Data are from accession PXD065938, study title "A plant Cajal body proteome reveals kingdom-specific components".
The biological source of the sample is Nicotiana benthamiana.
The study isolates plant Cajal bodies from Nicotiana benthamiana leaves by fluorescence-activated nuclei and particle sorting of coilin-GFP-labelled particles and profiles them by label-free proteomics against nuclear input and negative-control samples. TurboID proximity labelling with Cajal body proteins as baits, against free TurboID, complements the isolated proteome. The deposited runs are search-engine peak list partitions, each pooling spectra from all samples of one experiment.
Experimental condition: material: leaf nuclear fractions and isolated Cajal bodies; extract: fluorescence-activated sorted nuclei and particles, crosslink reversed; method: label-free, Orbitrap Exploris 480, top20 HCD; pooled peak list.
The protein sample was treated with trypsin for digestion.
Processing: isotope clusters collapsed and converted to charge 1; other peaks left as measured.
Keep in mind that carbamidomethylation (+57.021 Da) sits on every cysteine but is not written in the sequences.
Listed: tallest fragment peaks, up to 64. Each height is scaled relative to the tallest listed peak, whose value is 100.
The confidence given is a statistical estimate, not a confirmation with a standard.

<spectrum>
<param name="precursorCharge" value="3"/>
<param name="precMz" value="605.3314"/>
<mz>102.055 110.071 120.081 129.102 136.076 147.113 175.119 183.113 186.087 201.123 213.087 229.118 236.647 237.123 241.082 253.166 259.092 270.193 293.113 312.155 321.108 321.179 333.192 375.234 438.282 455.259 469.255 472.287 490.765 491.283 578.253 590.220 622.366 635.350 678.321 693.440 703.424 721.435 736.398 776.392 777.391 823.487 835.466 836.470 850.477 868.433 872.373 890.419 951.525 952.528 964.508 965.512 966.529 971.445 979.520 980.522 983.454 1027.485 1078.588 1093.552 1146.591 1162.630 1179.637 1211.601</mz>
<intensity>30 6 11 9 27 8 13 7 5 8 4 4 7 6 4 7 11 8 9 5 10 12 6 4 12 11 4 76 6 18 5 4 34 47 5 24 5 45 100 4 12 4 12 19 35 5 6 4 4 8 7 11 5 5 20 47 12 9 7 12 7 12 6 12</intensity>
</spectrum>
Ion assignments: 175.119 -> y1 +R; 375.234 -> y3 +TV; 472.287 -> y4 +P; 236.647 -> y4++; 635.350 -> y5 +Y; 736.398 -> y6 +T; 835.466 -> y7 +V; 964.508 -> y8 +E; 1093.552 -> y9 +E; 270.193 -> b2 +LR; 438.282 -> b4 +PA; 622.366 -> b6 +PS; 721.435 -> b7 +V; 850.477 -> b8 +E; 979.520 -> b9 +E; 1078.588 -> b10 +V; 1179.637 -> b11 +T; 455.259 -> y4-NH3; 253.166 -> b2-NH3; 703.424 -> b7-H2O; 693.440 -> a7; 951.525 -> a9; 183.113 -> int(VT-H2O); 201.123 -> int(VT); 229.118 -> int(VE); 241.082 -> int(EE-H2O); 259.092 -> int(EE); 102.055 -> imm(E); 136.076 -> imm(Y)
Assignment: LRPAPSVEEVTYPTVR
P(correct): 99%
Alternatives: -
Calculated mass: 1812.9734 Da | Error: -0.6 ppm | Cleavages seen: 11 of 15 | Observed mass: 1812.972 Da